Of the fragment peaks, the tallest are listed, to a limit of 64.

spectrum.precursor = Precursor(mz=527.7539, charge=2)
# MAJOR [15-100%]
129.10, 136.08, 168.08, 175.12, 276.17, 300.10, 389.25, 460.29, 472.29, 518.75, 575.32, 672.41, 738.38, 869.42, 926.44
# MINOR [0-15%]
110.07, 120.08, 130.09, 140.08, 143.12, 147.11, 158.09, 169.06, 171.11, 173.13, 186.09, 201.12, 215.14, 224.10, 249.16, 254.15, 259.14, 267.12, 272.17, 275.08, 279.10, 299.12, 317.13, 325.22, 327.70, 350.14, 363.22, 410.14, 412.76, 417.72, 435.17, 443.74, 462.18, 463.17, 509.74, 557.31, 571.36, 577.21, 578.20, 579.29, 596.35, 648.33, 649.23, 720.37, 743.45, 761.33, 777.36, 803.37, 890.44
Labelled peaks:
175.12  y1
276.17  y2
389.25  y3
460.29  y4
575.32  y5
738.38  y6
869.42  y7
926.44  y8
186.09  b2
317.13  b3
259.14  y2-17
557.31  y5-18
720.37  y6-18
168.08  b2-18
169.06  b2-17
299.12  b3-18
300.10  b3-17
462.18  b4-18
463.17  b4-17
577.21  b5-18
578.20  b5-17
649.23  b6-17
761.33  b7-18
158.09  a2
518.75  precursor-18^2
215.14  internal-IT
279.10  internal-YN[Deamidated]
350.14  internal-YN[Deamidated]A
410.14  internal-MYN[Deamidated]
136.08  imm Y
Proposed peptide: QGMYN[Deamidated]AITR - high
PTMs: deamidation on N5
Molecular formula: C44H71N13O15S
Intensity explained: 70%
Cleavages seen: 8 of 8
Protein's organism: Homo sapiens
Neutral mass: 1053.493 Da
Residues whose order the peaks leave open: none

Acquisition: Sample organism: Homo sapiens. Dissociation method: HCD.